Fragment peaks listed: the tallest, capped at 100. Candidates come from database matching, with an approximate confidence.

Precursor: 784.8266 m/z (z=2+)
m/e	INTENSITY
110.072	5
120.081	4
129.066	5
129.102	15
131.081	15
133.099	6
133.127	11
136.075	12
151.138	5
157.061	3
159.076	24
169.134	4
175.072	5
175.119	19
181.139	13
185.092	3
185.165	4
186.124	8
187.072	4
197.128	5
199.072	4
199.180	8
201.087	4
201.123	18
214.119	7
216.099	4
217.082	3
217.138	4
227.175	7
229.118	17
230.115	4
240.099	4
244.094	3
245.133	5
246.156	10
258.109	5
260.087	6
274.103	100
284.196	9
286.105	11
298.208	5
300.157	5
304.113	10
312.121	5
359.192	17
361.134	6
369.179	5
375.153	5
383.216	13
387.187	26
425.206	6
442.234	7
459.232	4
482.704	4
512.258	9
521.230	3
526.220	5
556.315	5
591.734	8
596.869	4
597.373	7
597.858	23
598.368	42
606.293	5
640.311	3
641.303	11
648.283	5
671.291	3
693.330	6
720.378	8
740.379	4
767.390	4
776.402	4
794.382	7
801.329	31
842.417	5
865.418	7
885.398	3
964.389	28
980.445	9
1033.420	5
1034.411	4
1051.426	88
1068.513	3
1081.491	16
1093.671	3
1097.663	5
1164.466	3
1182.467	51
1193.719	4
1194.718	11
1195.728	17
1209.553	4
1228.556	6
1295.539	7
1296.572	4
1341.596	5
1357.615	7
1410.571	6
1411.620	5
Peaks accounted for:
175.119 y1
246.156 y2
383.216 y3
512.258 y4
641.303 y5
801.329 y6
964.389 y7
482.704 y7++
1051.426 y8
526.220 y8++
1182.467 y9
591.734 y9++
1295.539 y10
648.283 y10++
1410.571 y11
159.076 b2
274.103 b3
387.187 b4
1033.420 y8-H2O
1034.411 y8-NH3
1164.466 y9-H2O
369.179 b4-H2O
131.081 a2
359.192 a4
187.072 internal AD
201.123 internal DL-CO
217.138 internal LM-CO
229.118 internal DL
245.133 internal LM
300.157 internal ADL
110.072 immonium H
136.075 immonium Y
Peptide: SADLMSYC(cam)EEHAR - confident
Modified residues: carbamidomethylation on C8
Elemental formula: C63H97N19O24S2
Calculated mass: 1567.6395 Da
Precursor error: -0.6 ppm
Matched intensity: 55%
Bond coverage: 11 of 12
Protein's organism: Homo sapiens
Neutral mass: 1567.639 Da
Order not shown by the fragments: S1-A2

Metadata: Biological source: Homo sapiens. Conditions of this sample: strain: HCA2-hTert; material: primary fibroblasts; genotype: ATG5 knockout; treatment: heavy SILAC labeling (13C6 Arg, 13C6 Lys); time: 4 days of labeling; medium: SILAC MEM with 15% dialyzed FBS; setting: confluent quiescent culture; fraction: 2. The method of fragmentation was HCD.